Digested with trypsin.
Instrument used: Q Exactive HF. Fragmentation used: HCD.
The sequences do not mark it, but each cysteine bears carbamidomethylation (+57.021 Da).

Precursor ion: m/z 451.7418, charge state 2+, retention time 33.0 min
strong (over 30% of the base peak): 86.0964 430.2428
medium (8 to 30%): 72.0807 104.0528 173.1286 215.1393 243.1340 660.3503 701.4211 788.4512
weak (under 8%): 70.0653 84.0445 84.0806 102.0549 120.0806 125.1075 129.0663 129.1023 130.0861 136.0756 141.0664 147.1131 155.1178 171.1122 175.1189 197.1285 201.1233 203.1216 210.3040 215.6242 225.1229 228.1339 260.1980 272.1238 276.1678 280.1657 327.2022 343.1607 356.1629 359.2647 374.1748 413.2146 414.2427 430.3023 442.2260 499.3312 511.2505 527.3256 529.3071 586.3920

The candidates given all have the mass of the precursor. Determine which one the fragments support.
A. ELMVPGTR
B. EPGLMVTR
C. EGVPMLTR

A, i.e. ELMVPGTR. The number of matched b and y ions is 8 for A, 2 for B and 2 for C.

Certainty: confident, 98%
Matched peaks: imm P at 70.0653, imm V at 72.0807, imm E-H2O at 84.0445, imm L/I at 86.0964, a1 at 102.0549, imm M at 104.0528, y1 at 175.1189, int VP at 197.1285, a2 at 215.1393, y4^2+ at 215.6242, b2-H2O at 225.1229, b2 at 243.1340, y2 at 276.1678, b3-H2O at 356.1629, b3 at 374.1748, y4-NH3 at 413.2146, y4 at 430.2428, y5 at 529.3071, y6 at 660.3503
Probably co-isolated: LSDGVAVLK (2+), giving y1 at 147.1131, b2 at 201.1233, y2 at 260.1980, y3 at 359.2647, y4 at 430.3023, y6 at 586.3920, y7 at 701.4211, y8 at 788.4512